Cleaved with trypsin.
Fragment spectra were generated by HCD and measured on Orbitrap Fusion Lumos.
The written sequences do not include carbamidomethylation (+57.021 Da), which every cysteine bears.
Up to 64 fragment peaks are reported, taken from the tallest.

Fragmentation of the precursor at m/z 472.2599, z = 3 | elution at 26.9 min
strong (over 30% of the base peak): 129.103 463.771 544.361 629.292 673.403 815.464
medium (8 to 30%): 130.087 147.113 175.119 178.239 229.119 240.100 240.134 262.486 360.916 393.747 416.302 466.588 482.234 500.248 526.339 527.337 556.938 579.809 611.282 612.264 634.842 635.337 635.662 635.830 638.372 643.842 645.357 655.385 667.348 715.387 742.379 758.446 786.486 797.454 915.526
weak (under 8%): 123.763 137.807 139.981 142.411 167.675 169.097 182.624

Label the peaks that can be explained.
{"147.11": "y1 +K", "416.30": "y3 +IR", "544.36": "y4 +Q", "673.40": "y5 +E", "786.49": "y6 +L", "393.75": "y6²⁺", "915.53": "y7 +E", "579.81": "y9²⁺ +NE", "643.84": "y10²⁺ +Q", "500.25": "b4", "629.29": "b5 +E", "742.38": "b6 +L", "634.84": "b10²⁺", "129.10": "y1-H2O", "130.09": "y1-NH3", "527.34": "y4-NH3", "655.39": "y5-H2O", "635.34": "y10-NH3²⁺", "240.13": "b2-NH3", "482.23": "b4-H2O", "611.28": "b5-H2O", "612.26": "b5-NH3", "466.59": "prec-NH3³⁺"}

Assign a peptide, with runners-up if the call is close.
KQNEELEQIRK
How sure: 99%
Likely co-fragmented peptide: KGLEQQLK/2 at m/z 472.28, with y5 645.36, y6 758.45, b7 797.45, y7 815.46